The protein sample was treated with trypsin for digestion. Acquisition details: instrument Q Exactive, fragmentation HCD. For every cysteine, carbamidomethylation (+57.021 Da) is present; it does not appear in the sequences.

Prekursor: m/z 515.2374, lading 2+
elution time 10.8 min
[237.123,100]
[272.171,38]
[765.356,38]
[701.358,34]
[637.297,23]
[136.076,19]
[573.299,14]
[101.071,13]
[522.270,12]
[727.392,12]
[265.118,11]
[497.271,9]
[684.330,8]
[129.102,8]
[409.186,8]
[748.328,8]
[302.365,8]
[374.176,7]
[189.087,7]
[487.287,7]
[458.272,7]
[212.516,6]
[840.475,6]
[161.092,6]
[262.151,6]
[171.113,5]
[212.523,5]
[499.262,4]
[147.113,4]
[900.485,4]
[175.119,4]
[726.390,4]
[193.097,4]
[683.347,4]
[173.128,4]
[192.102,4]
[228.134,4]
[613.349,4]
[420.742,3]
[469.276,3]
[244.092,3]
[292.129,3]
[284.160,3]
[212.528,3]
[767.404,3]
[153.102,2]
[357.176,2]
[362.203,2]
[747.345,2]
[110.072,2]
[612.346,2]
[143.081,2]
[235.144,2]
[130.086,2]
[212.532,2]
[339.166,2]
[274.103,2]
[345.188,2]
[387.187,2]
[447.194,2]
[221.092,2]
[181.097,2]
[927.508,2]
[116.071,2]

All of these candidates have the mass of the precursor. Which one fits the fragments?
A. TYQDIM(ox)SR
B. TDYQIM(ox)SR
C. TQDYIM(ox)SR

Selected: A, TYQDIM(ox)SR. Matching b and y ions: 7 for A, 4 for B and 4 for C.

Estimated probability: 99%
Peak annotations: [(101.071, "imm. Q"), (136.076, "imm. Y"), (175.119, "y_1"), (237.123, "a_2"), (244.092, "int QD"), (262.151, "y_2"), (265.118, "b_2"), (292.129, "int YQ"), (345.188, "y_3-CH4SO"), (357.176, "int QDI"), (374.176, "y_6-H2O++"), (409.186, "y_3"), (458.272, "y_4-CH4SO"), (522.270, "y_4"), (573.299, "y_5-CH4SO"), (637.297, "y_5"), (701.358, "y_6-CH4SO"), (747.345, "y_6-H2O"), (748.328, "y_6-NH3"), (765.356, "y_6")]
Probable co-eluting peptide: TSINIHAGSK, charge 2, m/z 514.28; its peaks: y_1 147.113, b_2 189.087, y_4 362.203, y_5 499.262, y_6 612.346, y_7 726.390